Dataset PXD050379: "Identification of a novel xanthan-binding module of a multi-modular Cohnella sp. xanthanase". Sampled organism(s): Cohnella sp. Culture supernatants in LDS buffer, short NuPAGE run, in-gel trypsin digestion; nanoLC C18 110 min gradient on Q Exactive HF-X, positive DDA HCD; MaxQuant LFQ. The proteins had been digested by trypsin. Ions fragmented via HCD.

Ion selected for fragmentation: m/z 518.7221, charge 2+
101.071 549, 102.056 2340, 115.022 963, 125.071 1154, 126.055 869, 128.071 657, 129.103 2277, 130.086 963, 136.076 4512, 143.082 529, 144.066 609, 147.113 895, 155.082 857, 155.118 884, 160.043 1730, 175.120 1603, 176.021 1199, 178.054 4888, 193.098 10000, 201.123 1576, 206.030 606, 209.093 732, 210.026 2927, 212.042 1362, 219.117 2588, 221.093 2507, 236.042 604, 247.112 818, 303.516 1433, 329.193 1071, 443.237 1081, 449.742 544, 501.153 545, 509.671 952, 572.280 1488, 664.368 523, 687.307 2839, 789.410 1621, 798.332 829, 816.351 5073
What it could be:
1) GYEDENGPR	99%
Modified residues: none
Formula: C42H61N13O18
Monoisotopic mass: 1035.4258 Da
Precursor error: +3.8 ppm
Explained intensity: 48%
Cleavages seen: 6 of 8
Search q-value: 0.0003
From protein: Stage IV sporulation protein A (spoIVA, A0ABT6TF68)
Position in protein: 108-116
Ions assigned:
m/z 175.120: y1
m/z 329.193: y3
m/z 443.237: y4
m/z 572.280: y5
m/z 687.307: y6
m/z 816.351: y7
m/z 221.093: b2
m/z 193.098: a2
m/z 155.082: internal GP
m/z 102.056: imm E
m/z 136.076: imm Y